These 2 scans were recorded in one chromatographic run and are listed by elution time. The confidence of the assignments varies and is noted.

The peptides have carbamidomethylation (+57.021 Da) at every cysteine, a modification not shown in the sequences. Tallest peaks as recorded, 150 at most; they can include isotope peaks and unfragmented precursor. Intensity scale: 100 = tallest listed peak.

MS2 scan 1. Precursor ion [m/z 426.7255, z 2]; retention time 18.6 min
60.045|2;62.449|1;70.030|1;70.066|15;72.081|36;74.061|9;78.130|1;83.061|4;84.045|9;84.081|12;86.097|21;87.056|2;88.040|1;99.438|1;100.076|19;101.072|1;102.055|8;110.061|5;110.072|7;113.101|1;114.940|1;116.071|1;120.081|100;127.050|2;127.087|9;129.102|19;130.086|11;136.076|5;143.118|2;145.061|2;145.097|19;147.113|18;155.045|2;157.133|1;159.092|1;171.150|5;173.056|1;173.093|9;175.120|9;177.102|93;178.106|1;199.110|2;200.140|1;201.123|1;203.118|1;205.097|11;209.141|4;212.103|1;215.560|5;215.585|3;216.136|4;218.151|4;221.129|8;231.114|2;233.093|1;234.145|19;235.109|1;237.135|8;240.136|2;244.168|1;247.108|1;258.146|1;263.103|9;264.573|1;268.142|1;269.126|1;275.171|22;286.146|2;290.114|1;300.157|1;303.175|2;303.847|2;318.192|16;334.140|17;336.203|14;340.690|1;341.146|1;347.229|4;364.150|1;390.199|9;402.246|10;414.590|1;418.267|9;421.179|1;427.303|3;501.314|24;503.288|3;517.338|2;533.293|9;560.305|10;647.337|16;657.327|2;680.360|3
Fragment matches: 147.113 y1 +K, 234.145 y2 +S, 347.229 y3 +I, 418.267 y4 +A, 533.293 y5 +D, 680.360 y6 +F, 173.093 b2 +AT, 129.102 y1-H2O, 130.086 y1-NH3, 216.136 y2-H2O, 201.123 y4-NH3^2, 258.146 y5-H2O^2, 145.097 a2, 300.157 internal DAI, 334.140 internal FDA, 364.150 internal TFD, 60.045 Imm-S, 74.061 Imm-T, 84.081 Imm-K-NH3, 86.097 Imm-L/I, 88.040 Imm-D, 120.081 Imm-F
Best match: ATFDAISK
Confidence: very likely, 90%
Other contenders: none found
Share of listed intensity explained: 39% | Backbone bonds with an ion: 6 of 7 | Precursor neutral mass: 851.436 Da | Stretches of unproven order: A1-T2

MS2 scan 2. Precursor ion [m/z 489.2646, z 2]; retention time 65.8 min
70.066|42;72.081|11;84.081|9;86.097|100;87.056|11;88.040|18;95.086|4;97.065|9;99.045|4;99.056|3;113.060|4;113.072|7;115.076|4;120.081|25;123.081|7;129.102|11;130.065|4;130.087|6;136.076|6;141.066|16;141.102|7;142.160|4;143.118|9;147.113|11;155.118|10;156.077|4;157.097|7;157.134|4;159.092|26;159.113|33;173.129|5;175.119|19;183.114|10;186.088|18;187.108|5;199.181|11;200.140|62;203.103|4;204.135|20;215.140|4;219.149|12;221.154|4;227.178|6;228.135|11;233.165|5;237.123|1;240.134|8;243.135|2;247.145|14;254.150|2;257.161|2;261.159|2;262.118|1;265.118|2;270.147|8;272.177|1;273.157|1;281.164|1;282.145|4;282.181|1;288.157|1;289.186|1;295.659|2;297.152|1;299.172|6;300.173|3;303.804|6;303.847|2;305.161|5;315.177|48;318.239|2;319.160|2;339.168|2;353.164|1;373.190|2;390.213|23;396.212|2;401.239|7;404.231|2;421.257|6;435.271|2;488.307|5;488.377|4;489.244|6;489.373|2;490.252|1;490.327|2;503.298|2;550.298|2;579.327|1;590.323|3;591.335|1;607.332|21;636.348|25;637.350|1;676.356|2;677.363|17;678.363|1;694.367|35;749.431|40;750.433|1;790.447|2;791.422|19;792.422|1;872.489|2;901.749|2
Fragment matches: 175.119 y1 +R, 421.257 y3 +FV, 607.332 y4 +W, 694.367 y5 +S, 791.422 y6 +P, 396.212 y6^2, 187.108 b2 +SV, 257.161 y2-NH3, 404.231 y3-NH3, 295.659 y4-NH3^2, 676.356 y5-H2O, 872.489 y7-H2O, 159.113 a2, 70.066 Imm-P, 72.081 Imm-V, 120.081 Imm-F, 159.092 Imm-W, 792.422 y6+i
Best match: SVPSWFVR
Confidence: likely, 75%
Other contenders: other, long shot, 25%
Precursor neutral mass: 976.515 Da

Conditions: Biological source: Mus musculus. The sample: strain: C57BL/6; material: knee joint cartilage; health: osteoarthritis (anterior cruciate ligament transection). Enzymatic digestion was performed using trypsin. Measurements were performed with Q Exactive HF as the instrument.